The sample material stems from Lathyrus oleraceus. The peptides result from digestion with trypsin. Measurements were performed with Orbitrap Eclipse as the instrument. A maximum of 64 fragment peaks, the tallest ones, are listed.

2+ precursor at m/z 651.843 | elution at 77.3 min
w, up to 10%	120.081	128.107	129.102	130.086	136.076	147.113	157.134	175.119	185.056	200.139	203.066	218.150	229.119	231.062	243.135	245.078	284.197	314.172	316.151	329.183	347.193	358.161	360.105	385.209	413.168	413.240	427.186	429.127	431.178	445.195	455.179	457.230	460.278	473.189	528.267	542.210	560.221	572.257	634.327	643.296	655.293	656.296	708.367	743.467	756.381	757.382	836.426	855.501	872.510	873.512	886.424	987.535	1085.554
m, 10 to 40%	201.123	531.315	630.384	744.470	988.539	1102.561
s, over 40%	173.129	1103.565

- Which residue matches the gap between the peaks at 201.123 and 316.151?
  Observed 115.028, residue mass 115.027, matched to aspartate (D).

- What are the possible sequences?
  {"SIDDEIVALEAK": 0.99}

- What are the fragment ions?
  129.102 [y1-H2O]; 130.086 [y1-NH3]; 147.113 [y1]; 173.129 [a2]; 200.139 [y2-H2O]; 201.123 [b2]; 203.066 [internal DD-CO]; 218.150 [y2]; 229.119 [internal ID]; 231.062 [internal DD]; 243.135 [internal EI]; 245.078 [internal DE]; 284.197 [internal IVA]; 314.172 [internal ALE]; 316.151 [b3]; 329.183 [y3-H2O]; 347.193 [y3]; 358.161 [internal DEI]; 360.105 [internal DDE]; 385.209 [internal ALEA]; 413.168 [b4-H2O]; 413.240 [internal EIVA]; 431.178 [b4]; 457.230 [internal DEIV]; 460.278 [y4]; 473.189 [internal IDDE]; 531.315 [y5]; 542.210 [b5-H2O]; 560.221 [b5]; 630.384 [y6]; 655.293 [b6-H2O]; 743.467 [y7]; 872.510 [y8]; 987.535 [y9]; 1102.561 [y10]

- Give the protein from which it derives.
  GrpE protein homolog (KIW84_032845, A0A9D4XVC0, Pisum sativum), residues 137 to 148.